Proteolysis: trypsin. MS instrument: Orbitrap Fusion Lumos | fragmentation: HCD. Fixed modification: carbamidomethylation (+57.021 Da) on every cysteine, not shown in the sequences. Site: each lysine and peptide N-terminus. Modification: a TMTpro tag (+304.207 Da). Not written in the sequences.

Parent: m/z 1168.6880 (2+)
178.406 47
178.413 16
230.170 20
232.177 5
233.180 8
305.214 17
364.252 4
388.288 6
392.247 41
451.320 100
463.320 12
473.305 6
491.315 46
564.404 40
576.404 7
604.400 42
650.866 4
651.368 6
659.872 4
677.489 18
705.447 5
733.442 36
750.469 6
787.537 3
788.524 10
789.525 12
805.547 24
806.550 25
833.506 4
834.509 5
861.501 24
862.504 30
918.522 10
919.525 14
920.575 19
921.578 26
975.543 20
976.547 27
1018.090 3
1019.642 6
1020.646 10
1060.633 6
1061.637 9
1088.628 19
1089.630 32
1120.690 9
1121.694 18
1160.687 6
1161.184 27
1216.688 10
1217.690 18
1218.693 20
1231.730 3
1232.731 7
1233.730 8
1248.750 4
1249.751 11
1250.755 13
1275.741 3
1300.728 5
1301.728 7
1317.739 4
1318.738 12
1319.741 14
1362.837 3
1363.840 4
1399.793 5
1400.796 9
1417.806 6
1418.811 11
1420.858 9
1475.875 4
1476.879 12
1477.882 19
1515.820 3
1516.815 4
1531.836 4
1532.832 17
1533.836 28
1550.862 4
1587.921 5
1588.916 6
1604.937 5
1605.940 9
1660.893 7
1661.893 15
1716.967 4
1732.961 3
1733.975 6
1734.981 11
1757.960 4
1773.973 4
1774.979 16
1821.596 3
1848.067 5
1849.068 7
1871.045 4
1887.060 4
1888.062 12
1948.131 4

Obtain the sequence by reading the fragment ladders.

The neutral mass is 2335.361 Da for the 2+ precursor at m/z 1168.6880.

y series from the C-terminal end, starting value H2O + H+ (19.018):
y1 451.320: +432.302 = K(+304.21)
y2 564.404: +113.084 = L/I
y3 677.489: +113.085 = L/I
y4 805.547: +128.058 = Q
y5 920.575: +115.028 = D
y6 1019.642: +99.067 = V
y7 1120.690: +101.048 = T
y8 1248.750: +128.060 = Q
y(n) 1475.875: +227.125 = perhaps A + R, or L/I + N, or Q + V (order unknown)
From the final y ion to the whole peptide (MH+): 860.49 = a gap, not read here

b ladder from the N-terminus, baseline proton = 1.007:
b1 392.247: +391.240 = S with the terminal +304.21
b2 491.315: +99.068 = V
b3 604.400: +113.085 = L/I
b4 733.442: +129.042 = E
b5 861.501: +128.059 = Q
b6 918.522: +57.021 = G
b7 975.543: +57.021 = G
b8 1088.628: +113.085 = L/I
b9 1216.688: +128.060 = Q
b10 1317.739: +101.051 = T
b12 1531.836: +214.097 = perhaps D + V (order unknown)

Match: SVIEQGGIQTVDQLIK, calculated mass 2335.361 Da. The ladders do not distinguish L from I.

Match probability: 99%
Fragment matches: tag ion 305.214; a1 364.252; b1 392.247; y1 451.320; a2 463.320; b2-H2O 473.305; b2 491.315; y2 564.404; a3 576.404; b3 604.400; y3 677.489; a4 705.447; b4 733.442; y4-H2O 787.537; y4-NH3 788.524; y4 805.547; y4 13C 806.550; a5 833.506; b5 861.501; b6 918.522; y5 920.575; b7 975.543; y6 1019.642; a8 1060.633; b8 1088.628; y7 1120.690; b9 1216.688; y8-NH3 1231.730; y8 1248.750; b10 1317.739; y11 1475.875; b12 1531.836